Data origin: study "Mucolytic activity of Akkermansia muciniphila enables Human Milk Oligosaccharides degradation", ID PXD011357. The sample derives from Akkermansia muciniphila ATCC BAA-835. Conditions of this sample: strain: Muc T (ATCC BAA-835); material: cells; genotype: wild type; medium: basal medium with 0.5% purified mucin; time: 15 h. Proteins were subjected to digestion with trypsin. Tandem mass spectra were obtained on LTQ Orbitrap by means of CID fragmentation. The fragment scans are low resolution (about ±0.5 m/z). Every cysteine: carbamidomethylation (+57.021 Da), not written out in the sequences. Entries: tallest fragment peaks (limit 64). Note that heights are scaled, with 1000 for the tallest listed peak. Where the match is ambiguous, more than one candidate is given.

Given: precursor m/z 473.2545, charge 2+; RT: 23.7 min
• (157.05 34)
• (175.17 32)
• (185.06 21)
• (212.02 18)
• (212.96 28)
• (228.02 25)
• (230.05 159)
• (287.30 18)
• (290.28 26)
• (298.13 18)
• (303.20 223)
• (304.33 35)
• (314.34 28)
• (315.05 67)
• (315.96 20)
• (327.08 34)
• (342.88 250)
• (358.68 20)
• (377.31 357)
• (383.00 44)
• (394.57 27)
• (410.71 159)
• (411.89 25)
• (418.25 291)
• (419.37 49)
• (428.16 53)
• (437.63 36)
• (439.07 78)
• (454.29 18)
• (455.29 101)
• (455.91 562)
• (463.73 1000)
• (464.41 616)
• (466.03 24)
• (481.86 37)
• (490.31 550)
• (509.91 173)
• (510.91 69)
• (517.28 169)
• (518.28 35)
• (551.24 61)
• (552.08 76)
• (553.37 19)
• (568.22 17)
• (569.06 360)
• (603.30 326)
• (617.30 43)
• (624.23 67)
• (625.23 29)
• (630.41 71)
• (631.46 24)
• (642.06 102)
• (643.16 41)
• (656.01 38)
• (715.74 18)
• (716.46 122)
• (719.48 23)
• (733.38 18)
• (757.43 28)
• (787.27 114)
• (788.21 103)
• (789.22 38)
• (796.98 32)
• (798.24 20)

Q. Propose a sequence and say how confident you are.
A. DNLLISDR
Est. probability: 99%

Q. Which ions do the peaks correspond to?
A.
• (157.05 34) y1-H2O
• (175.17 32) y1
• (185.06 21) none
• (212.02 18) none
• (212.96 28) b2-NH3
• (228.02 25) none
• (230.05 159) b2
• (287.30 18) none
• (290.28 26) y2
• (298.13 18) none
• (303.20 223) none
• (304.33 35) none
• (314.34 28) none
• (315.05 67) a3
• (315.96 20) none
• (327.08 34) none
• (342.88 250) b3
• (358.68 20) none
• (377.31 357) y3
• (383.00 44) none
• (394.57 27) none
• (410.71 159) none
• (411.89 25) none
• (418.25 291) none
• (419.37 49) none
• (428.16 53) none
• (437.63 36) none
• (439.07 78) none
• (454.29 18) none
• (455.29 101) none
• (455.91 562) none
• (463.73 1000) none
• (464.41 616) precursor-H2O 2+
• (466.03 24) none
• (481.86 37) none
• (490.31 550) y4
• (509.91 173) none
• (510.91 69) none
• (517.28 169) none
• (518.28 35) none
• (551.24 61) b5-H2O
• (552.08 76) none
• (553.37 19) none
• (568.22 17) none
• (569.06 360) b5
• (603.30 326) y5
• (617.30 43) none
• (624.23 67) none
• (625.23 29) none
• (630.41 71) none
• (631.46 24) none
• (642.06 102) none
• (643.16 41) none
• (656.01 38) none
• (715.74 18) none
• (716.46 122) y6
• (719.48 23) none
• (733.38 18) none
• (757.43 28) none
• (787.27 114) none
• (788.21 103) none
• (789.22 38) none
• (796.98 32) none
• (798.24 20) none

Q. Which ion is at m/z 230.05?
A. The identity of the m/z 230.05 peak is b2: the first 2 residues (DN), charge 1+.

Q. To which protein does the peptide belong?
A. Adenylosuccinate synthetase (purA, B2UPQ6), residues 95 to 102.